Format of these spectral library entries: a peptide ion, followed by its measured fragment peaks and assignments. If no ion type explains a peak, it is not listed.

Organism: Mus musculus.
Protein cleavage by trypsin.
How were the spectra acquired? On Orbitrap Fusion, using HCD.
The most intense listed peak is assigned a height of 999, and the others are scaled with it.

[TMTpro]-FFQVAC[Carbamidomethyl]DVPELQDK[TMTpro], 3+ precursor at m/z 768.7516
120.08	218 [imm(F)]
199.11	175 [internal-PE-CO]
227.10	541 [internal-PE]
276.07	260 [internal-C[Carbamidomethyl]D]
305.22	190 [intact tag]
340.19	139 [internal-PEL]
347.10	218 [internal-AC[Carbamidomethyl]D]
451.32	683 [y_1]
452.28	273 [b_1]
468.25	85 [internal-PELQ]
517.30	187 [y_6^2]
566.35	379 [y_2]
599.35	303 [b_2]
677.39	129 [y_3-NH3]
694.41	404 [y_3]
699.42	118 [a_3]
727.41	999 [b_3]
798.48	93 [a_4]
807.49	306 [y_4]
826.48	455 [b_4]
897.52	437 [b_5]
936.53	88 [y_5]
1033.59	667 [y_6]
1172.58	542 [b_7]
Estimated probability: 0.90